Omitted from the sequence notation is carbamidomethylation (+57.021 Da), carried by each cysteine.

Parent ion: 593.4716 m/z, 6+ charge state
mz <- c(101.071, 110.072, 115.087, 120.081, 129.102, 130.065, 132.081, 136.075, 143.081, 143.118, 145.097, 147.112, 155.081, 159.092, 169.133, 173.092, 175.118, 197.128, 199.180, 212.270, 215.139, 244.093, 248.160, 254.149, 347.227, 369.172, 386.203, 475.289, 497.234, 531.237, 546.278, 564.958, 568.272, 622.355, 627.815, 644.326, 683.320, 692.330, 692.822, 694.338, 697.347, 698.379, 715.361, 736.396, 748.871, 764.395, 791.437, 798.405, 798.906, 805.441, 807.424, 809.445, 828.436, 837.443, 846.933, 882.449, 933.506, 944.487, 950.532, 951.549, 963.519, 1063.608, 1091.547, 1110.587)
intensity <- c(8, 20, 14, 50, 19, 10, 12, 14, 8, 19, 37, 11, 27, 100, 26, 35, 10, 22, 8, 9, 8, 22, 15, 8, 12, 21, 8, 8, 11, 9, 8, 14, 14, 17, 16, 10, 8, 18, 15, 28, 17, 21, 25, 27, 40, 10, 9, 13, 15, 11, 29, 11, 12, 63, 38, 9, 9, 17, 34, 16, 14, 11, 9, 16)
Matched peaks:
175.12	y1 +R
694.34	y6
807.42	y7 +L
944.49	y8 +H
1091.55	y9 +F
546.28	y9 2+
627.82	y10 2+ +Y
692.33	y11 2+ +E
748.87	y12 2+ +L
798.41	y13 2+ +V
846.93	y14 2+ +P
564.96	y14 3+
882.45	y15 2+ +A
143.08	b2 +AA
809.45	b8
963.52	b10 +PG
1110.59	b11 +F
683.32	y11-H2O 2+
791.44	b8-H2O
115.09	a2
155.08	int PG
169.13	int PV-CO
197.13	int PV
215.14	int LT
244.09	int DQ
254.15	int PGV
497.23	int PGVDQ
568.27	int PGVDQA
101.07	immonium Q
110.07	immonium H
120.08	immonium F
136.08	immonium Y
159.09	immonium W
798.91	y13 2+ M+1
Top hit: AALLTHTTPGFWPGVDQAPVLEYFHLTSHGHR (90%)
Elemental formula: C165H239N45O44; Precursor error: +0.3 ppm; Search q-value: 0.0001; Protein: Collagen alpha-4(VI) chain (Col6a4, A2AX52); Protein positions: 2027-2058; Measured neutral mass: 3554.786 Da; Order not fixed by the main ion series: L3-T8, P9-G10, W12-Q17, T27-H31

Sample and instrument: organism=Mus musculus. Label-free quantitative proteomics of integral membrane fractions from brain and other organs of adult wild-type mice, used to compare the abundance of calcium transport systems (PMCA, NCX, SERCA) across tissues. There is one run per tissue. Conditions of this sample: genotype: wild type; material: intestine; extract: integral membrane fraction (carbonate-extracted); time: adult. The proteins were cleaved with trypsin.